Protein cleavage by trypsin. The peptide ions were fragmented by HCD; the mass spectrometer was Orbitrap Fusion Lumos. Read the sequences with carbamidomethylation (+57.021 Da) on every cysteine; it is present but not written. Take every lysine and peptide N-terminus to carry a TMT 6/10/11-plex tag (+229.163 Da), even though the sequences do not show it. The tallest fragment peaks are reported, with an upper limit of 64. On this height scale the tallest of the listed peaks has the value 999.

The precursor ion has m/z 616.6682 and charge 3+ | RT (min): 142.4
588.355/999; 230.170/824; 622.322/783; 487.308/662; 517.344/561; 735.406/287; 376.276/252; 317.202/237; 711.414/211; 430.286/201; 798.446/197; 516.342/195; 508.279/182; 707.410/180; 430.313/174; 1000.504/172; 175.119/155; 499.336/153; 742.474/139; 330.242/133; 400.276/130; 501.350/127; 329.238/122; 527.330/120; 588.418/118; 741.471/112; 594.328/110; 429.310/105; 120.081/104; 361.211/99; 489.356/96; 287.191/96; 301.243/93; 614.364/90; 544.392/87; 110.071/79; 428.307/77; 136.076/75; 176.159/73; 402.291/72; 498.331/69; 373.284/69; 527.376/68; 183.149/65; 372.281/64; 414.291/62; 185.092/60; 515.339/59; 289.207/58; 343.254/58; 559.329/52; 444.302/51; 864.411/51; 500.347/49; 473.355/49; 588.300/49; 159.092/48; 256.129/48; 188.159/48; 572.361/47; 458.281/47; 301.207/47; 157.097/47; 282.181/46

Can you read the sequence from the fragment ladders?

The neutral mass calculated from the precursor m/z 616.6682 and charge 3+ is 1846.983 Da.

y ladder (C-terminus first), start = water + proton (19.018):
y1 175.119: +156.101 = R
y(n) 527.330: +352.211 = residues left unassigned
y(n) 614.364: +87.034 = S
y(n) 711.414: +97.050 = P
y(n) 798.446: +87.032 = S
y(n) 1000.504: +202.058 = a gap consistent with A + M, or D + S
Difference between MH+ and the last y ion: 847.49 = residues left unassigned

Reading from the N-terminal end, the b series starts at a proton (1.007):
b1 361.211: +360.204 = M with the terminal +229.16
b2 508.279: +147.068 = F
b3 622.322: +114.043 = N
b4 735.406: +113.084 = L/I

The complement of y 1000.504 lies 113.09 from b 735.406: L/I

Result: MFNLL[202.058]SPS[352.211]R, incomplete where a mass is shown. Read L as L or I.

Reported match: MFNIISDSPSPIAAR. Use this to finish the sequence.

SD accounts for the 202.058 gap (calc. 202.059).
PIAA accounts for the 352.211 gap (calc. 352.211).
Whole peptide: calculated 1846.981 Da, measured 1846.983.

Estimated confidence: 99%
Assigned peaks: 120.081: imm(F), 175.119: y1, 230.170: intact tag, 282.181: internal-PIA, 361.211: b1, 508.279: b2, 527.330: y5, 594.328: a3, 614.364: y6, 622.322: b3, 707.410: a4, 711.414: y7, 735.406: b4, 798.446: y8, 1000.504: y10